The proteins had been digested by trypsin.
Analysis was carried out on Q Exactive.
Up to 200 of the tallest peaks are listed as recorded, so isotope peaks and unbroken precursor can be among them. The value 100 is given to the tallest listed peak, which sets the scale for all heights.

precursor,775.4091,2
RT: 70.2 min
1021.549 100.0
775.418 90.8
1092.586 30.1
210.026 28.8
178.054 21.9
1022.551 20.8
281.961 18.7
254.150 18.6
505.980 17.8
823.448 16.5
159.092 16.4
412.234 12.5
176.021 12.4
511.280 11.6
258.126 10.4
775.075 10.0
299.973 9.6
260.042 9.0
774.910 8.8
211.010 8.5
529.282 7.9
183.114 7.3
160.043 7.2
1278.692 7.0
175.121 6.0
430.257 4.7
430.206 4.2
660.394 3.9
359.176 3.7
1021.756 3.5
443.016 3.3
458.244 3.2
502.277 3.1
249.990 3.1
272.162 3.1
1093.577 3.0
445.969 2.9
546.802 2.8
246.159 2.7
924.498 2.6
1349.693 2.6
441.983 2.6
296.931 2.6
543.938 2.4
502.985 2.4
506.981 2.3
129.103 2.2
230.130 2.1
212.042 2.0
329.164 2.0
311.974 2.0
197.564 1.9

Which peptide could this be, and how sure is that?
VTAWAPTPHETIAR
Assignment confidence: 99%
Other contenders: -

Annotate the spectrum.
y(1) at 175.121 | y(2) at 246.159 | y(7) at 823.448 | y(7)++ at 412.234 | y(8) at 924.498 | y(9) at 1021.549 | y(9)++ at 511.280 | y(10) at 1092.586 | y(10)++ at 546.802 | b(3) at 272.162 | b(4) at 458.244 | b(5) at 529.282 | y(9)-H2O++ at 502.277 | b(2)-H2O at 183.114 | b(3)-H2O at 254.150 | parent++ at 775.418 | internal-AW-CO at 230.130 | internal-AW at 258.126 | internal-AWA at 329.164 | internal-TAW at 359.176 | W immonium at 159.092 | y(9) isotope at 1022.551

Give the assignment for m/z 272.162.
Ion: b(3). m/z: 272.162. Corresponds to the first 3 residues (VTA), charge 1+.

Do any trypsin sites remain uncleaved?
The peptide contains none.

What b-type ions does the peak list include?
b3, b4 and b5.

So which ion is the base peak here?
m/z: 1021.549 | Ion: y(9) | Description: the last 9 residues (PTPHETIAR), charge 1+